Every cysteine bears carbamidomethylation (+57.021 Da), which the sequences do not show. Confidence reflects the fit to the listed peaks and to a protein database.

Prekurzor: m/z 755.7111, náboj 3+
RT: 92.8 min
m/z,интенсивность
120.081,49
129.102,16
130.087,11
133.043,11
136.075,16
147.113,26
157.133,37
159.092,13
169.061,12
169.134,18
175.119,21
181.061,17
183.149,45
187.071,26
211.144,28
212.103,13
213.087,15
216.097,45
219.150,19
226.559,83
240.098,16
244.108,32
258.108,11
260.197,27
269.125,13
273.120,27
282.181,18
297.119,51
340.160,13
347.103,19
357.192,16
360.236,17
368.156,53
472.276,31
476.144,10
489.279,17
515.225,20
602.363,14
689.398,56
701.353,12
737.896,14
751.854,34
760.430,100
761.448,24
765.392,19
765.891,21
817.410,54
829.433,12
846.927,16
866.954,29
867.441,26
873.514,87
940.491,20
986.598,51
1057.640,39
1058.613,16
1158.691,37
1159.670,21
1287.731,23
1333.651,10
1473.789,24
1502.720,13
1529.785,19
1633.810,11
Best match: EGAGAFVCGEETALLASIEGKR - very strong
Modifications: only the fixed ones
Elemental formula: C96H157N27O34S
Theoretical neutral mass: 2264.1107 Da
Matched intensity: 51%
Cleavages seen: 17 of 21
From protein: 4Fe-4S dicluster domain-containing protein (CBS1_01715, A0ABX5QUE9)
Location: 304-325
Protein's organism: Fervidobacterium changbaicum
What each peak is: 120.08 imm(F); 133.04 imm(C(cam)); 169.06 b2-H2O; 175.12 y1; 187.07 b2; 240.10 b3-H2O; 258.11 b3; 297.12 b4-H2O; 347.10 CGE internal; 360.24 y3; 368.16 b5-H2O; 476.14 CGEE internal; 489.28 y4; 515.23 b6-H2O; 602.36 y5; 689.40 y6; 760.43 y7; 817.41 y15++; 866.95 y16++; 873.51 y8; 940.49 y17++; 986.60 y9; 1057.64 y10; 1158.69 y11; 1287.73 y12; 1473.79 y14; 1633.81 y15

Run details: The origin of the sample is Fervidobacterium changbaicum. Sample details: strain: CBS-1; genome: CP026721. The peptides come from proteins digested with trypsin. Which instrument? Orbitrap Exploris 480.